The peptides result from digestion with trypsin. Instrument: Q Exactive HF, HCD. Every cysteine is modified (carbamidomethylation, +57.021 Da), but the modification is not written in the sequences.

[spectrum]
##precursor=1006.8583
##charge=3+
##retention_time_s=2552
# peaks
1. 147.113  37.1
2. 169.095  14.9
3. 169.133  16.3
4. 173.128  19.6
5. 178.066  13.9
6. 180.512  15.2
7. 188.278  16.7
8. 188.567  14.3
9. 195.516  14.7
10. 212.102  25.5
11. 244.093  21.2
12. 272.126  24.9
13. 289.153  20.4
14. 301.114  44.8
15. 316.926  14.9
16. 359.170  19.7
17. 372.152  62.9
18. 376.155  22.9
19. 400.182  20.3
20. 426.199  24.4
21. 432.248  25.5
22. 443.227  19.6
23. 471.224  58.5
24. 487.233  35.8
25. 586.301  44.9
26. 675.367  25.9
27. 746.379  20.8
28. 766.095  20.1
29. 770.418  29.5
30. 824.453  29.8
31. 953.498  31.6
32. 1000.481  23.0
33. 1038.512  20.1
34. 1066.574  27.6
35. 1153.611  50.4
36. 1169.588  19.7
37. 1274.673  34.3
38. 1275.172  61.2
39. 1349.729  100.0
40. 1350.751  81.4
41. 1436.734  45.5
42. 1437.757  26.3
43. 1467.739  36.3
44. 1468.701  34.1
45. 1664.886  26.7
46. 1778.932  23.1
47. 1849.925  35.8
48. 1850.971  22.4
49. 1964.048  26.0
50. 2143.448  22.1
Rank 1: VGDQAPNFQVLANDLSPVSLETYKGEVK
Conf.: 90%
Chemical formula: C134H212N34O45 | Precursor mass error: +6.1 ppm | Explained intensity: 64% | Bond coverage: 13 of 27 | Order not fixed by the main ion series: V1-D3, P6-L11, D14-S16, P17-V18, T22-K24, G25-V27
Marked peaks:
- y12, 1349.729
- int(GDQA), 372.152
- y23²⁺ iso1, 1275.172
- b5, 471.224
- y10, 1153.611
- b27²⁺, 1436.734
- int(PNFQV), 586.301
- int(GDQ), 301.114
- y1, 147.113
- int(PNFQ), 487.233
- y17, 1849.925
- y23²⁺, 1274.673
- y8, 953.498
- y7, 824.453
- y9, 1066.574
- y15, 1664.886
- y12²⁺, 675.367
- int(PN), 212.102
- y4, 432.248
- b3, 272.126
- y16, 1778.932
- int(DQ), 244.093
- b4, 400.182
- b10-H2O, 1038.512
- int(PNF), 359.170
- b11, 1169.588
- a5, 443.227